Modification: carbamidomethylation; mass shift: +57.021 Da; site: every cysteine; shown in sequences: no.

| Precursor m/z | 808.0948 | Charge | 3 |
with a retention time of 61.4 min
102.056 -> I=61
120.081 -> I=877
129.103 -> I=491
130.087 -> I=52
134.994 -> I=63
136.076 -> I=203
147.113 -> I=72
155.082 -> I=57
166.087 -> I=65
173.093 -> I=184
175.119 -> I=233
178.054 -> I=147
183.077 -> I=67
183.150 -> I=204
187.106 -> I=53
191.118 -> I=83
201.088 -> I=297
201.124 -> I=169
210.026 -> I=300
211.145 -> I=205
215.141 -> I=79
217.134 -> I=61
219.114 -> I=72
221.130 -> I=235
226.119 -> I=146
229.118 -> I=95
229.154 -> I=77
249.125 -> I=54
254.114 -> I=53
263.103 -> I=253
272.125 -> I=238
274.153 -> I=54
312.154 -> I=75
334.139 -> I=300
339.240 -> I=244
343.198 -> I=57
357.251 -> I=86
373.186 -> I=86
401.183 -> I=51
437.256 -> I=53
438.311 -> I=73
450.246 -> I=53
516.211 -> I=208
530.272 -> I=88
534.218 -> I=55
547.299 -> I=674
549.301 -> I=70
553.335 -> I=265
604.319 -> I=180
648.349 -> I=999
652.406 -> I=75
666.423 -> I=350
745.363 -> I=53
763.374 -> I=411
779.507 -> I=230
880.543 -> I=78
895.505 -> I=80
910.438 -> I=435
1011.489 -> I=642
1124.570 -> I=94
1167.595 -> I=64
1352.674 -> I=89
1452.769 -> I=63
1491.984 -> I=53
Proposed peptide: EAAFDVPLKVDLITFDTPFAGR
Reliability: high, 99%
Mods: none
Calculated mass: 2421.2580 Da
Mass error: +1.9 ppm
Share of listed intensity explained: 77%
Protein: Biotinidase (BTD, P43251)
Protein's organism: Homo sapiens
Order not fixed by the main ion series: E1-A2, F4-D5, P7-V10, D11-L12, F19-G21
Explained peaks:
- y1+ +R, 175.119
- y4+ +FAG, 450.246
- y5+ +P, 547.299
- y5++, 274.153
- y6+ +T, 648.349
- y7+ +D, 763.374
- y8+ +F, 910.438
- y9+ +T, 1011.489
- y10+ +I, 1124.570
- y12+ +DL, 1352.674
- y16++, 895.505
- b2+ +EA, 201.088
- b3+ +A, 272.125
- b5+ +FD, 534.218
- y5-NH3+, 530.272
- y7-H2O+, 745.363
- y7-H2O++, 373.186
- b2-H2O+, 183.077
- b3-H2O+, 254.114
- b4-H2O+, 401.183
- b5-H2O+, 516.211
- b11-H2O+, 1167.595
- a1+, 102.056
- a2+, 173.093
- int(PL-CO), 183.150
- int(AF-CO), 191.118
- int(DL-CO), 201.124
- int(PL), 211.145
- int(IT), 215.141
- int(AF), 219.114
- int(TF-CO), 221.130
- int(DL), 229.118
- int(TF), 249.125
- int(FD), 263.103
- int(DVP), 312.154
- int(AFD), 334.139
- int(PLK), 339.240
- int(KVD), 343.198
- int(VPLK), 438.311
- int(PLKVD), 553.335
- int(PLKVDL), 666.423
- F immonium, 120.081

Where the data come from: The sample material stems from Homo sapiens. Sample details: material: ejaculated spermatozoa. These are HCD spectra.